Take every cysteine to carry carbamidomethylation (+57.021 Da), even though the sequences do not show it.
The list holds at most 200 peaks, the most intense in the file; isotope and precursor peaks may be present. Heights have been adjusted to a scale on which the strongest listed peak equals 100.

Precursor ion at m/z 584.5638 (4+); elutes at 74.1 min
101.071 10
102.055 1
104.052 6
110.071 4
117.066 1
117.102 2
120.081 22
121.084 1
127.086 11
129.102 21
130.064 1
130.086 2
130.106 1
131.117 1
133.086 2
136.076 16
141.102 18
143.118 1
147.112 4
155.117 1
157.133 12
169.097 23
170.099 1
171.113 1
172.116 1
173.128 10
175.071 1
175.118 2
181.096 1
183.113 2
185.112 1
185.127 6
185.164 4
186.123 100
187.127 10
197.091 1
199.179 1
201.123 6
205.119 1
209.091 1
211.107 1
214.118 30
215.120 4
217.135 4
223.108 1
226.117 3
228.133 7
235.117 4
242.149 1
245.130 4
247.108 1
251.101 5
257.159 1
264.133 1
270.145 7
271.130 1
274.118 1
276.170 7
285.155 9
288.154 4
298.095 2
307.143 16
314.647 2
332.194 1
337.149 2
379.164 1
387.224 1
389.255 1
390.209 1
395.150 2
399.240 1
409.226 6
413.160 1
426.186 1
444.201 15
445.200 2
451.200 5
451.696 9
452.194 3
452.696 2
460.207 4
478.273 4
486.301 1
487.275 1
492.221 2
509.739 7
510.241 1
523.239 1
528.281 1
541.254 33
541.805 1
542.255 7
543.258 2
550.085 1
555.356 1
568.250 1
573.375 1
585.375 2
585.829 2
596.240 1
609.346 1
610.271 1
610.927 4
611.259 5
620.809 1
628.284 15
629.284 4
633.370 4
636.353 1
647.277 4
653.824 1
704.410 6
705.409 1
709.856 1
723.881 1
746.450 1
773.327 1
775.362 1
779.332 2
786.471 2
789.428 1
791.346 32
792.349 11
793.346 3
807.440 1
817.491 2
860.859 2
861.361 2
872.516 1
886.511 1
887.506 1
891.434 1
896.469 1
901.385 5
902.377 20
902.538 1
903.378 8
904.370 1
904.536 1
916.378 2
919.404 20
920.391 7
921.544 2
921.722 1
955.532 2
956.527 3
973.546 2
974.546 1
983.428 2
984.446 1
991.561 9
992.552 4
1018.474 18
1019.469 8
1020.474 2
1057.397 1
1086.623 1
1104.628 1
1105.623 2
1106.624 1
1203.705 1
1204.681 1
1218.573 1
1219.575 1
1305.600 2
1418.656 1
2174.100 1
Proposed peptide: NVAIFKLMISSIVQYSPHCK
Probability: 0.99
Other contenders: none
PTMs: only the fixed ones
Precursor mass error: +1.4 ppm
Intensity explained: 73%
Protein's organism: Homo sapiens
Neutral mass: 2334.226 Da
Explained peaks:
mz,ion
101.07,imm(Q)
104.05,imm(M)
110.07,imm(H)
120.08,imm(F)
121.08,imm(F) M+1
129.10,y1-H2O
130.09,y1-NH3
130.11,y1-H2O M+1
136.08,imm(Y)
143.12,int VA-CO
147.11,y1
157.13,int AI-CO
171.11,int VA
173.13,int IS-CO
175.07,int SS
183.11,int IS-H2O
185.13,int AI
186.12,a2
187.13,a2 M+1
197.09,b2-NH3
201.12,int IS
214.12,b2
215.12,b2 M+1
217.14,int LM-CO
223.11,int YS-CO
228.13,int VQ
235.12,int PH
245.13,int LM
251.10,int YS
257.16,a3
270.15,int ISS-H2O
271.13,y4++
276.17,int FK
285.16,b3
288.15,int ISS
298.10,int HC
307.14,y2
314.65,y5++
332.19,int AIF
387.22,int SSIV
389.26,int IFK
395.15,int PHC
444.20,y3
445.20,y3 M+1
451.20,y7-H2O++
451.70,y7-NH3++
452.19,y7-NH3++ M+1
452.70,y7-NH3++ M+2
460.21,y7++
509.74,y8++
510.24,y8++ M+1
523.24,y4-H2O
528.28,b5-NH3
541.25,y4
542.26,y4 M+1
543.26,y4 M+2
610.27,y5-H2O
611.26,y5-NH3
628.28,y5
629.28,y5 M+1
709.86,y12++
791.35,y6
792.35,y6 M+1
793.35,y6 M+2
902.38,y7-NH3
903.38,y7-NH3 M+1
919.40,y7
1018.47,y8
1019.47,y8 M+1
1020.47,y8 M+2
1204.68,b11

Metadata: Derived from Homo sapiens. Sample details: material: ejaculated spermatozoa. Proteins were cut into peptides with trypsin. Fragmentation by HCD.